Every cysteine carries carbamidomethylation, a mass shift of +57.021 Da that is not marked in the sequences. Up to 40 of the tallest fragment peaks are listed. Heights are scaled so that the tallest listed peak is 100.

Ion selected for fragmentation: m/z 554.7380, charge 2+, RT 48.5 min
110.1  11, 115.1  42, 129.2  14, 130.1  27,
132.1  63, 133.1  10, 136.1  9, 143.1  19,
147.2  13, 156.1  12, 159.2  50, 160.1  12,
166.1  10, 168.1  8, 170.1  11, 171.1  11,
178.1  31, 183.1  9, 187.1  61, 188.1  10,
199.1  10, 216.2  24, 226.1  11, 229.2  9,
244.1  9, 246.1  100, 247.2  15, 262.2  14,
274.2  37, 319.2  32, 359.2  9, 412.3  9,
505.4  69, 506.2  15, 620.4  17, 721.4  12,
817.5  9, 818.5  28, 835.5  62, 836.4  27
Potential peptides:
1. SWNTDWGDK (0.99)
Calculated mass: 1107.4621 Da; Matched intensity: 49%; Bond coverage: 7 of 8; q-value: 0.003; Neutral mass: 1107.461 Da
Peaks accounted for:
y1-H2O: 129.2
y1: 147.2
W immonium: 159.2
a2: 246.1
y2: 262.2
b2: 274.2
y3: 319.2
y4: 505.4
y4 iso1: 506.2
y5: 620.4
y6: 721.4
y7: 835.5
y7 iso1: 836.4

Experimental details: Digestion of the proteins employed trypsin. The technique used to fragment the peptides was HCD. Expect fragment mass errors of up to 0.5 m/z.